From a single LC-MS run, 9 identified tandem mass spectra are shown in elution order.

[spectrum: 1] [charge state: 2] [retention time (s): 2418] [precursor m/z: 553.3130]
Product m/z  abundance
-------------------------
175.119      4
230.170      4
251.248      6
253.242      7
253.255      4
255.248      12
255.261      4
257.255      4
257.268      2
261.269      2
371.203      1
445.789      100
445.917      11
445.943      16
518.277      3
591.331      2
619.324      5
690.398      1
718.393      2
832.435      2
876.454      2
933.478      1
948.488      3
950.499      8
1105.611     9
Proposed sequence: [+229.1629]-SSNTVNVR
Match probability: 0.90
Theoretical neutral mass: 1104.6090 Da | Backbone bonds with an ion: 5 of 7
Labelled peaks:
1105.611 parent+
619.324 b4+
175.119 y1+
230.170 whole tag
518.277 b3+
832.435 b6+
718.393 b5+
591.331 a4+
371.203 y3-NH3+
690.398 a5+

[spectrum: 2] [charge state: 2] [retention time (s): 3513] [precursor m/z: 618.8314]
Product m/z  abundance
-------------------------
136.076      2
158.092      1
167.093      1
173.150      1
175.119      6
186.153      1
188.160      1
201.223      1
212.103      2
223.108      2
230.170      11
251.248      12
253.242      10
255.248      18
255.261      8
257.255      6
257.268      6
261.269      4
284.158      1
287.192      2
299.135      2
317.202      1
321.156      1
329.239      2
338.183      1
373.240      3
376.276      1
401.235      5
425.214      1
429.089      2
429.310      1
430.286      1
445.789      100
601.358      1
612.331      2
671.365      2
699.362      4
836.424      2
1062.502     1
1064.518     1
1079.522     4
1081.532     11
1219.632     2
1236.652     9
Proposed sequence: [+229.1629]-GNPNSLSYR
Match probability: 0.90
Theoretical neutral mass: 1235.6461 Da | Backbone bonds with an ion: 7 of 8
Labelled peaks:
230.170 whole tag
1236.652 parent+
175.119 y1+
401.235 b2+
699.362 b5+
373.240 a2+
612.331 b4+
836.424 y7+
136.076 Y immonium
671.365 a5+
287.192 b1+
321.156 y2-NH3+
158.092 y1-NH3+
425.214 y3+
338.183 y2+

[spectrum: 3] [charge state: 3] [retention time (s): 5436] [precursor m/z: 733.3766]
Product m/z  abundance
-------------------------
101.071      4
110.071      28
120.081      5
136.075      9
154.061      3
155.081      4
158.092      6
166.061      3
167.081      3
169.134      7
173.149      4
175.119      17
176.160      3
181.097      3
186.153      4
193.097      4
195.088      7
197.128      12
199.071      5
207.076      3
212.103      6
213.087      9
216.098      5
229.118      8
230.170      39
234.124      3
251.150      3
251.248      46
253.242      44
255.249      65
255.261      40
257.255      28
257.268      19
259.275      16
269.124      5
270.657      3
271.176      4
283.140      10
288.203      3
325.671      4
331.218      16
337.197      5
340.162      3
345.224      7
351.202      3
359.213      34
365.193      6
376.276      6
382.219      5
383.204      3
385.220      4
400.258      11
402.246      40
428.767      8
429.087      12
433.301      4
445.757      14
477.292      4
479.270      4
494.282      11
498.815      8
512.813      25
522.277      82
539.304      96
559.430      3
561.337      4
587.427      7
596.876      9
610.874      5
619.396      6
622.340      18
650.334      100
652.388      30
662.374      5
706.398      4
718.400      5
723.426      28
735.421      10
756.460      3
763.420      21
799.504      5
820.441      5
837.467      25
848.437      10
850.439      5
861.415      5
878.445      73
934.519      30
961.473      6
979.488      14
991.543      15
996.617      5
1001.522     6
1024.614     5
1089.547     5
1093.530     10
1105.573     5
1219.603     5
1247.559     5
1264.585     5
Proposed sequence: [+229.1629]-EYQLDTNNGPNALHGGLR
Match probability: 0.99
Theoretical neutral mass: 2197.1079 Da | Backbone bonds with an ion: 17 of 17
Labelled peaks:
650.334 b3+
539.304 y5+
522.277 b2+
878.445 b5+
402.246 y4+
230.170 whole tag
359.213 b1+
652.388 y6+
934.519 y9+
110.071 H immonium
723.426 y7+
837.467 y8+
763.420 b4+
622.340 a3+
175.119 y1+
331.218 a1+
991.543 y10+
979.488 b6+
494.282 a2+
1093.530 b7+
283.140 internal PNA
735.421 a4+
136.075 Y immonium
229.118 internal LD
345.224 y3+
195.088 internal HG
158.092 y1-NH3+
365.193 internal LHGG
961.473 b6-H2O+
212.103 internal PN
1264.585 b9+
216.098 internal TN
269.124 internal NGP
1105.573 y11+
820.441 y8-NH3+
861.415 b5-NH3+
1247.559 b9-NH3+
101.071 Q immonium
385.220 y4-NH3+
706.398 y7-NH3+
155.081 internal GP
271.176 y2-NH3+
288.203 y2+
251.150 internal LH
340.162 internal GPNA

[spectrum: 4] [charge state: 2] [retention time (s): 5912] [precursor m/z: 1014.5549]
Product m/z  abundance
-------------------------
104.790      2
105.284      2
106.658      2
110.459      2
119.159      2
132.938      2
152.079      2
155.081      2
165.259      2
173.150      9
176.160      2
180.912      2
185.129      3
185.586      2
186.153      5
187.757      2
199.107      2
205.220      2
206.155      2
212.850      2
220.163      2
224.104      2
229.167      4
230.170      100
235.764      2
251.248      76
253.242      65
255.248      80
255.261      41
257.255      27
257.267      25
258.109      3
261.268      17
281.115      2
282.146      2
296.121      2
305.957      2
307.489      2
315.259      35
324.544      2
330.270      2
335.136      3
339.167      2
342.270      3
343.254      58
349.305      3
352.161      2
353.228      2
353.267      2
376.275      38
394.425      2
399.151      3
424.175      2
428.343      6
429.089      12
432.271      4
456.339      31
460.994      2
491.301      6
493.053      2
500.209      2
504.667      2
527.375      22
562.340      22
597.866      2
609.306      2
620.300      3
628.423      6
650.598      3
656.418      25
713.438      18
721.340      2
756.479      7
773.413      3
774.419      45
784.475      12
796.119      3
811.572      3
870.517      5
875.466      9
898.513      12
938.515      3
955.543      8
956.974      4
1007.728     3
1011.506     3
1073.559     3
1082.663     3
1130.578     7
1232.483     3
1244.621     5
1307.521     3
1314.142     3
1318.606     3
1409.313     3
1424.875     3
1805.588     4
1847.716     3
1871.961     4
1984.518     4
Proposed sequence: [+229.1629]-IIAEGANGPTTPDADK[+229.1629]
Match probability: 0.99
Theoretical neutral mass: 2027.0941 Da | Backbone bonds with an ion: 13 of 15
Labelled peaks:
230.170 whole tag
343.254 b1+
774.419 y5+
376.275 y1+
315.259 a1+
456.339 b2+
656.418 b4+
527.375 b3+
562.340 y3+
713.438 b5+
784.475 b6+
898.513 b7+
875.466 y6+
955.543 b8+
1130.578 y9+
756.479 a6+
491.301 y2+
428.343 a2+
628.423 a4+
1244.621 y10+
399.151 internal PDAD
1073.559 y8+
258.109 internal AEG
938.515 b8-NH3+

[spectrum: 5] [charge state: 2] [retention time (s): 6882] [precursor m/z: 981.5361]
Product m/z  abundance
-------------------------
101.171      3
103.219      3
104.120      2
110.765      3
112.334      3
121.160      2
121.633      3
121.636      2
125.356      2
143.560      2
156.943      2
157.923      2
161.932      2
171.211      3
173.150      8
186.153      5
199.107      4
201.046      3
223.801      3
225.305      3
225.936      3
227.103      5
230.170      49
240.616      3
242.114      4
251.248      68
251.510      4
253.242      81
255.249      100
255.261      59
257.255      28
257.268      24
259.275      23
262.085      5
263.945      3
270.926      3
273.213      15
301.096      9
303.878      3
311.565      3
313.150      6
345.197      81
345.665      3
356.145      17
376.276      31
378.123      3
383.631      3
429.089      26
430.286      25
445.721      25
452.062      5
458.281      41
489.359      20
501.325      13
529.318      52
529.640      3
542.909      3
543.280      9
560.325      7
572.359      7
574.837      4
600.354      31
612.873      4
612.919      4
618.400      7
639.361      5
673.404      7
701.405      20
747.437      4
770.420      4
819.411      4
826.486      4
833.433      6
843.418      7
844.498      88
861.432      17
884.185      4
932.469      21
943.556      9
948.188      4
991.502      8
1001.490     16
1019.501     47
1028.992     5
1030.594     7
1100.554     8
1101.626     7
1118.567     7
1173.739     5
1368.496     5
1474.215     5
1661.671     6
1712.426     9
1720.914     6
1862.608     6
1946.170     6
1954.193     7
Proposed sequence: [+229.1629]-DIAATC[+57.0215]ASVPEELK[+229.1629]
Match probability: 0.99
Theoretical neutral mass: 1961.0545 Da | Backbone bonds with an ion: 13 of 13
Labelled peaks:
844.498 y5+
345.197 b1+
529.318 b3+
230.170 whole tag
1019.501 b8+
458.281 b2+
376.276 y1+
600.354 b4+
430.286 a2+
932.469 b7+
701.405 b5+
489.359 y2+
356.145 internal PEE
861.432 b6+
1001.490 b8-H2O+
501.325 a3+
943.556 y6+
991.502 a8+
1100.554 b9-H2O+
843.418 b6-H2O+
1118.567 b9+
1101.626 y8+
673.404 a5+
572.359 a4+
618.400 y3+
1030.594 y7+
833.433 a6+
262.085 internal TC[+57.0215]
227.103 internal PE
199.107 internal PE-CO
747.437 y4+
826.486 y5-H2O+

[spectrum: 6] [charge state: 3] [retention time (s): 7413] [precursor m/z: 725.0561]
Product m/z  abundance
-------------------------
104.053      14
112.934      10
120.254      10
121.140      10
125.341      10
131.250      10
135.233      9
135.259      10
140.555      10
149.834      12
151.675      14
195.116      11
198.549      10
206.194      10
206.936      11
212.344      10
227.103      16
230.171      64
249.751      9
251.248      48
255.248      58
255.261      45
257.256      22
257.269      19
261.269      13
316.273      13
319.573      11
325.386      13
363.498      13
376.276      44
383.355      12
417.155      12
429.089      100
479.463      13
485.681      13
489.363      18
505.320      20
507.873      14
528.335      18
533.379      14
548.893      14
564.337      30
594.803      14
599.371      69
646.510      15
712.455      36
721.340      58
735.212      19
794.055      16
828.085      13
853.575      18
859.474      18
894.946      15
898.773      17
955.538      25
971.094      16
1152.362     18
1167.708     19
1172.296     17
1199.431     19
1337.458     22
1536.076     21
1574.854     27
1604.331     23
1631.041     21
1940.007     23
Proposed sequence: [+229.1629]-INAAIQDMPENEEIK[+229.1629]
Match probability: 0.90
Theoretical neutral mass: 2172.1502 Da | Backbone bonds with an ion: 6 of 14
Labelled peaks:
599.371 b4+
230.171 whole tag
376.276 y1+
712.455 b5+
955.538 b7+
528.335 b3+
489.363 y2+
104.053 M immonium

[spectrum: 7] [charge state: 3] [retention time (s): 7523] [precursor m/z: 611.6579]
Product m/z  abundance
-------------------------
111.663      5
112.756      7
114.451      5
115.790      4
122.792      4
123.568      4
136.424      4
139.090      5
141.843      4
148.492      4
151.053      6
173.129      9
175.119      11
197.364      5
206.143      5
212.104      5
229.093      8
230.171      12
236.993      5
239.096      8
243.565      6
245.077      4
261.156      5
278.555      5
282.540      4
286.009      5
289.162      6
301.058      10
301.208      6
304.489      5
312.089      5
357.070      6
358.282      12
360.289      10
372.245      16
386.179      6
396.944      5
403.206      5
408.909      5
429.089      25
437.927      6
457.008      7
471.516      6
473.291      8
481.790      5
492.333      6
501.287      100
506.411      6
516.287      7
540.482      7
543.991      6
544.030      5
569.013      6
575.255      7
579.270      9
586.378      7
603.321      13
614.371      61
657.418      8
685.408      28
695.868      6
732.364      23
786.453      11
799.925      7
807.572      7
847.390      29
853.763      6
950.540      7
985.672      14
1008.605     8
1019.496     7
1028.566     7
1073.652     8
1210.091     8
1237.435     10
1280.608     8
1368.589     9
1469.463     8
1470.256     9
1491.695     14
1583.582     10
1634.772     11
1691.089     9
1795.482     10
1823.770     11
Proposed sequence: [+229.1629]-AAELATSLDESLNNR
Match probability: 0.99
Theoretical neutral mass: 1831.9479 Da | Backbone bonds with an ion: 13 of 14
Labelled peaks:
501.287 b3+
614.371 b4+
847.390 y7+
685.408 b5+
732.364 y6+
372.245 b2+
603.321 y5+
230.171 whole tag
175.119 y1+
786.453 b6+
473.291 a3+
657.418 a5+
586.378 a4+
516.287 y4+
301.208 b1+
386.179 y3-NH3+
289.162 y2+
403.206 y3+

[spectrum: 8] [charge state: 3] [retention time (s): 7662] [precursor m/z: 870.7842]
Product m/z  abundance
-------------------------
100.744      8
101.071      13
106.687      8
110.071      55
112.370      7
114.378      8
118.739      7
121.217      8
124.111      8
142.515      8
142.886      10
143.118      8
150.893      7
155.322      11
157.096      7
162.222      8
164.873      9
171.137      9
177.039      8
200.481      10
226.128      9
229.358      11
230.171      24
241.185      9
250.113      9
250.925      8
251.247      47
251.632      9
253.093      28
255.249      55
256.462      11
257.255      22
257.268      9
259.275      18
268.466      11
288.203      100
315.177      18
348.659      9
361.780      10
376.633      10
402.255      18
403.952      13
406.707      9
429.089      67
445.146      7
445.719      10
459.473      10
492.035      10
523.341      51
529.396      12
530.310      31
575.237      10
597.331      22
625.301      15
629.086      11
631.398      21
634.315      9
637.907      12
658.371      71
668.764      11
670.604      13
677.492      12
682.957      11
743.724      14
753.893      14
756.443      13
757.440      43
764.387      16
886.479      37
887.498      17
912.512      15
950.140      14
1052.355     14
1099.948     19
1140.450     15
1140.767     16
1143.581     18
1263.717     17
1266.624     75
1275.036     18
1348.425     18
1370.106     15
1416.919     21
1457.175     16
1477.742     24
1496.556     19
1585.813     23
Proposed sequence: [+229.1629]-TAQQVEQHDLFGDITTPPDIR
Match probability: 0.90
Theoretical neutral mass: 2609.3288 Da | Backbone bonds with an ion: 9 of 20
Labelled peaks:
288.203 y2+
1266.624 b9+
658.371 b4+
110.071 H immonium
757.440 b5+
886.479 b6+
530.310 b3+
230.171 whole tag
597.331 y5+
402.255 b2+
625.301 b9-NH3++
912.512 y8+
101.071 Q immonium

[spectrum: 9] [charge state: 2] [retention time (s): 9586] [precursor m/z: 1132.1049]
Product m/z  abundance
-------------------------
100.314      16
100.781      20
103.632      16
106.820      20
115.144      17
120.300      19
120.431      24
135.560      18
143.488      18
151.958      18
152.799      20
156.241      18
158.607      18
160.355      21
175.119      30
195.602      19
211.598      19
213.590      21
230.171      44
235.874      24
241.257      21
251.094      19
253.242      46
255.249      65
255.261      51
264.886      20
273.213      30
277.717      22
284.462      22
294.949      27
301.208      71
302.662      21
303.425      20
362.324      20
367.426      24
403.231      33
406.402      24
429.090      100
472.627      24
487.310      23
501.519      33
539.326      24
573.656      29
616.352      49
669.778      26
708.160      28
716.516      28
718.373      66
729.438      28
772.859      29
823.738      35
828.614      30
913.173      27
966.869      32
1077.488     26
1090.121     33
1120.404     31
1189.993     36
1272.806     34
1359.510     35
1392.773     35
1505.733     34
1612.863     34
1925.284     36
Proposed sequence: [+229.1629]-AVSELAGVTLPYDSLDEVR
Match probability: 0.90
Theoretical neutral mass: 2262.1946 Da | Backbone bonds with an ion: 7 of 18
Labelled peaks:
301.208 b1+
718.373 y6+
616.352 b4+
230.171 whole tag
403.231 y3+
175.119 y1+
273.213 a1+
729.438 b5+
487.310 b3+

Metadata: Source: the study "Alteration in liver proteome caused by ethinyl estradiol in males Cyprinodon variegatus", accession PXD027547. The specimen is from Cyprinodon variegatus. Proteins were subjected to digestion with trypsin. Acquired on LTQ Orbitrap Elite.